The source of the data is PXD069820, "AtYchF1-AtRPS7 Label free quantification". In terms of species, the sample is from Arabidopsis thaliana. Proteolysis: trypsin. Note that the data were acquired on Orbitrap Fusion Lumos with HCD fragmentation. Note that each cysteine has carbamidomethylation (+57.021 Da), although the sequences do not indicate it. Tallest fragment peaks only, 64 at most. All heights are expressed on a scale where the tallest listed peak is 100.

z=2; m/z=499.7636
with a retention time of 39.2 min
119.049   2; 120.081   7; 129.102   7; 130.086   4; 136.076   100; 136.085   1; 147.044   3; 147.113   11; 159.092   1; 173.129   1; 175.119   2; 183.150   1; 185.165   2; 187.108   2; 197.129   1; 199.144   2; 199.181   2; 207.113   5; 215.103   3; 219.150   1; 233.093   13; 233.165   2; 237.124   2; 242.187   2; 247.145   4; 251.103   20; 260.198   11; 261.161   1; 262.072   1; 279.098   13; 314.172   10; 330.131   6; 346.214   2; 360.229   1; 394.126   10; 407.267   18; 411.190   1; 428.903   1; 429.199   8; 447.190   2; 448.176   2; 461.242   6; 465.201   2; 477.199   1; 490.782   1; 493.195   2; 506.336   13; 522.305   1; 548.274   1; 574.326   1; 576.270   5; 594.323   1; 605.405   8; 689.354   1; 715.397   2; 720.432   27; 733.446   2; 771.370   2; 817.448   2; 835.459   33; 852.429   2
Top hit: YDDVVFLK
Match probability: 0.99
Formula: C48H71N9O14; Theoretical neutral mass: 997.5120 Da; Error: +0.6 ppm; Matched intensity: 84%; Precursor neutral mass: 997.513 Da; Residues the ladder does not order: none
Annotation:
147.11 y1 +K
260.20 y2 +L
407.27 y3 +F
506.34 y4 +V
605.41 y5 +V
720.43 y6 +D
835.46 y7 +D
279.10 b2 +YD
394.13 b3 +D
493.20 b4 +V
129.10 y1-H2O
130.09 y1-NH3
242.19 y2-H2O
817.45 y7-H2O
251.10 a2
465.20 a4
187.11 int DV-CO
199.14 int VV
215.10 int DV
219.15 int VF-CO
233.17 int FL-CO
247.15 int VF
261.16 int FL
314.17 int DVV
330.13 int DDV
346.21 int VVF
360.23 int VFL
429.20 int DDVV
461.24 int DVVF
120.08 immonium F
136.08 immonium Y